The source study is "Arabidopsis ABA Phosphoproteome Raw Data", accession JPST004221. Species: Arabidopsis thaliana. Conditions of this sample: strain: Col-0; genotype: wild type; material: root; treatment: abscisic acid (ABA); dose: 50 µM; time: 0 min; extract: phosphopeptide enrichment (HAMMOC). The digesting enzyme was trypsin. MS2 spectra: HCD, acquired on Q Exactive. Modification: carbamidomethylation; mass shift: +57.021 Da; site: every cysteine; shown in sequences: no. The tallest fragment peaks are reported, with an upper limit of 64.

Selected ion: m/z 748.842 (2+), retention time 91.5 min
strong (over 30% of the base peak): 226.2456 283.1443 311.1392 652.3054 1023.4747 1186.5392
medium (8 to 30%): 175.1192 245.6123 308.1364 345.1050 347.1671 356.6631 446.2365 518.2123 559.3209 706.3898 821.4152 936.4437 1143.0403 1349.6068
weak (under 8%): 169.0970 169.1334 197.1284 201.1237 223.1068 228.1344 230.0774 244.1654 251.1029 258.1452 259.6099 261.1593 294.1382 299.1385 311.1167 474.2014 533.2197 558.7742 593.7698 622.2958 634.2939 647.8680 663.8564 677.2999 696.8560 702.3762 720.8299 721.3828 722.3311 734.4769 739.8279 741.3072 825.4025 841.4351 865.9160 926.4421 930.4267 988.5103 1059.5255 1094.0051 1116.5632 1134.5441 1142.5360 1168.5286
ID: FYYSDDFLVGDR - 99%
Explained intensity: 58%
Backbone bonds with an ion: 10 of 11
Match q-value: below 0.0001
Taxon: Arabidopsis thaliana
Neutral mass: 1495.669 Da
Ions assigned: a2 = 283.1443, y10 = 1186.5392, y9 = 1023.4747, b2 = 311.1392, y8 = 936.4437, y3 = 347.1671, y1 = 175.1192, y6 = 706.3898, y4 = 446.2365, y7 = 821.4152, y5 = 559.3209, y11 = 1349.6068, y10(2+) = 593.7698, int(YS) = 251.1029, y10-H2O = 1168.5286, b3 = 474.2014, parent-H2O(2+) = 739.8279, int(YS-CO) = 223.1068, int(FL) = 261.1593